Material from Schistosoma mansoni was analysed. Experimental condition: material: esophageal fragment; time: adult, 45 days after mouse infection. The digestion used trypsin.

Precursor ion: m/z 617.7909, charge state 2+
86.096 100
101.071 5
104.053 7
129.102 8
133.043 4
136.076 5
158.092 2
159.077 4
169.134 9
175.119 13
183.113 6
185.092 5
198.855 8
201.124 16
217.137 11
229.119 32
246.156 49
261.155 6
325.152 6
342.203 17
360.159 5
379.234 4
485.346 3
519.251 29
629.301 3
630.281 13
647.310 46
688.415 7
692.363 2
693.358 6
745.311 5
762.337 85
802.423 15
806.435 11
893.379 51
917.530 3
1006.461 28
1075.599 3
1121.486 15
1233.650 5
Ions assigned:
86.096,immonium L/I
101.071,immonium Q
104.053,immonium M
158.092,y1-NH3
159.077,int GT
175.119,y1
201.124,a2
229.119,b2
246.156,y2
342.203,b3
360.159,int DLM
519.251,y5
629.301,y6-H2O
630.281,y6-NH3
647.310,y6
745.311,y7-NH3
762.337,y7
893.379,y8
1006.461,y9
1121.486,y10
Best candidate: LDLMDQGTDAR
Chance of being right: 0.99
PTMs: none | Backbone bonds with an ion: 8 of 10 | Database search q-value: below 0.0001